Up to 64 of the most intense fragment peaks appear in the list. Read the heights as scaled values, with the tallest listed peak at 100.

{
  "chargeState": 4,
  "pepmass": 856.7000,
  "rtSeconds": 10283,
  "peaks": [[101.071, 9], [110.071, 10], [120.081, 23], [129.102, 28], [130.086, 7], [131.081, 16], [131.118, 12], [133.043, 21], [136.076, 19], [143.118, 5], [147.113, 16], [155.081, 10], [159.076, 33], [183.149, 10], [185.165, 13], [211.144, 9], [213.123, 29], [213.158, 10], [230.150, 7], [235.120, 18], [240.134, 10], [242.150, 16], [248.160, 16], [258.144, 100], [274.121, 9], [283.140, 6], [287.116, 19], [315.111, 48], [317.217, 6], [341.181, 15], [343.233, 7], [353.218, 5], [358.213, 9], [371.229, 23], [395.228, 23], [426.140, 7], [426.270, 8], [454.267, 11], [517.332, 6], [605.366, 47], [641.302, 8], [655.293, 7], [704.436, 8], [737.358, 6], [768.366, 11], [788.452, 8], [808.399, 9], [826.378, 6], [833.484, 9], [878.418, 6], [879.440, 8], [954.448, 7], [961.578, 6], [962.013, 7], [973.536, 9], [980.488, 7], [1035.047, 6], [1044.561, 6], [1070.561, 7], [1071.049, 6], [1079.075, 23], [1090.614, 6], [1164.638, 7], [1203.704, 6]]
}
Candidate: SAVLQPGC[Carbamidomethyl]PSVGIPHSGYVNAQLEKEVPIFTK isolated at M+1
Estimated confidence: 0.90
Matched intensity: 76%
Bond coverage: 14 of 31
Explained peaks: imm. Q at 101.071, imm. H at 110.071, imm. F at 120.081, y(1)-H2O at 129.102, y(1)-NH3 at 130.086, a(2) at 131.081, imm. C(cam) at 133.043, imm. Y at 136.076, y(1) at 147.113, internal PG at 155.081, b(2) at 159.076, internal IP-CO at 183.149, internal VL-CO at 185.165, internal IP at 211.144, internal VL at 213.158, a(3) at 230.150, internal PH at 235.120, b(3)-H2O at 240.134, internal LQ at 242.150, y(2) at 248.160, b(3) at 258.144, internal QPG at 283.140, internal PGC[Carbamidomethyl] at 315.111, internal PSVG at 341.181, a(4) at 343.233, b(4)-H2O at 353.218, internal PIF at 358.213, b(4) at 371.229, y(3) at 395.228, internal KEVP at 454.267, y(5) at 605.366, internal PHSGYV at 641.302, y(6) at 704.436, y(7) at 833.484, y(8) at 961.578, y(17)^2 at 962.013, y(19)-NH3^2 at 1070.561, y(19)^2 at 1079.075, y(9) at 1090.614, y(10) at 1203.704

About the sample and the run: The sample analysed here came from Homo sapiens. Digestion: trypsin. Method used for fragmentation: HCD.